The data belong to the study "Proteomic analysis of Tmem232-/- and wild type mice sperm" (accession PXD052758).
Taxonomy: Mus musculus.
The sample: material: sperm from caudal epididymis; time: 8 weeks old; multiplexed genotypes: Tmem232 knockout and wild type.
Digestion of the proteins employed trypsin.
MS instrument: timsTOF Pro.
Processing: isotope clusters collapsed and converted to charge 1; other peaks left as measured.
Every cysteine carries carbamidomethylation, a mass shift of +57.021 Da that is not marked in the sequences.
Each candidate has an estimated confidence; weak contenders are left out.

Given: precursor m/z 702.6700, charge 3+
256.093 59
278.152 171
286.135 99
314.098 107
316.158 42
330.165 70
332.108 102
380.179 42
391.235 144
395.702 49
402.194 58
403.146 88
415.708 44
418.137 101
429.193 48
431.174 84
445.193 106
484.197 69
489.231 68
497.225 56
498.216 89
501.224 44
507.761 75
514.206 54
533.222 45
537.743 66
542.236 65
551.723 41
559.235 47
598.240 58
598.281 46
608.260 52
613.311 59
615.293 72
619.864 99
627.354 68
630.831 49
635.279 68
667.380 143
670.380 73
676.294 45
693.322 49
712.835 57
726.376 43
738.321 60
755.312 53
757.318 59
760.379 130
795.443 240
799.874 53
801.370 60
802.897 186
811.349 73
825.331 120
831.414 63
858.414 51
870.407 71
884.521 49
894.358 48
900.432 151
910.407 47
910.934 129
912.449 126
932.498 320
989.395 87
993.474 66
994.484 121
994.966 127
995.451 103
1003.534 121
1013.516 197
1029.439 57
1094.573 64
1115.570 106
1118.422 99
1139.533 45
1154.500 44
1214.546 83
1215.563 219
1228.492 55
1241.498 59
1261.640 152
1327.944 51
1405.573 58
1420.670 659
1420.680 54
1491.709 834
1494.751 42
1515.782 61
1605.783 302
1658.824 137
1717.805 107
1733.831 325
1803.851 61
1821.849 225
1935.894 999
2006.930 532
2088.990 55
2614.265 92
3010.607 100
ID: VADSELACEQAHQYLIMK 0.99
Modified residues: only the fixed ones
Chemical formula: C90H144N24O30S2
Calculated monoisotopic mass: 2104.9922 Da
Precursor mass error: -1.9 ppm
Backbone bonds with an ion: 14 of 17
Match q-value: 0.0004
From protein: EF-hand calcium-binding domain-containing protein 6 (Efcab6, Q6P1E8)
Position in protein: 849-866
Organism: Mus musculus
Measured neutral mass: 2104.988 Da
Stretches of unproven order: E9-Q10, Y14-L15, M17-K18
Fragment assignments: {"278.152": "y2+", "286.135": "b3+", "314.098": "internal DSE-H2O", "330.165": "internal SEL", "332.108": "internal DSE", "391.235": "y3+", "403.146": "internal ADSE", "418.137": "internal CEQ", "445.193": "internal DSEL", "484.197": "b5-H2O+", "615.293": "b6+", "630.831": "y10++", "667.380": "y5+", "795.443": "y6+", "802.897": "y13++", "858.414": "y14-H2O++", "910.934": "y15++", "932.498": "y7+", "994.966": "y17-H2O++", "995.451": "y17-NH3++", "1003.534": "y8+", "1420.670": "y11+", "1491.709": "y12+", "1733.831": "y14+", "1803.851": "y15-NH3+", "1935.894": "y16+", "2006.930": "y17+"}